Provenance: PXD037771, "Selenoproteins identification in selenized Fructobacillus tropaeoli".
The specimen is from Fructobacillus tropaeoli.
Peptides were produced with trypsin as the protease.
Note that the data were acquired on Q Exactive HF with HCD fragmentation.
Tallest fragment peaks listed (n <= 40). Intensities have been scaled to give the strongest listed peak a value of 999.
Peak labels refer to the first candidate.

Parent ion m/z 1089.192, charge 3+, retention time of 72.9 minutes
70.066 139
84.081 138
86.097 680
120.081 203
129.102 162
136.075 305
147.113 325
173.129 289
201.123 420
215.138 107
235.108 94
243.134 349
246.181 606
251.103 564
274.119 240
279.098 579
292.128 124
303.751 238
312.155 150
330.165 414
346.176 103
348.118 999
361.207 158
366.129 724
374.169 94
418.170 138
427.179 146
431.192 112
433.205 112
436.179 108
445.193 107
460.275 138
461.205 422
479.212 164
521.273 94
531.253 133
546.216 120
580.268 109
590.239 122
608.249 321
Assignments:
- imm. P, 70.07
- imm. K-NH3, 84.08
- imm. L/I, 86.10
- imm. F, 120.08
- y1-H2O, 129.10
- imm. Y, 136.08
- y1, 147.11
- int. SL-CO, 173.13
- int. SL, 201.12
- int. LE-CO, 215.14
- int. SF, 235.11
- int. LE, 243.13
- y2, 246.18
- a2, 251.10
- int. GSF-H2O, 274.12
- b2, 279.10
- int. GSF, 292.13
- int. SLE-H2O, 312.16
- int. SLE, 330.17
- b3-H2O, 348.12
- y3, 361.21
- b3, 366.13
- int. PGFE, 431.19
- y4, 460.28
- b4-H2O, 461.21
- b4, 479.21
- int. PGFED, 546.22
- b5-H2O, 590.24
- b5, 608.25
Rank 1: DYSLELGSGSFIPGFEDQLVGHVAGDDVDVK, 90%
Modifications: none | Bonds covered: 8 of 30 | Source protein: Trigger factor (tig, A0A3F3GZ32)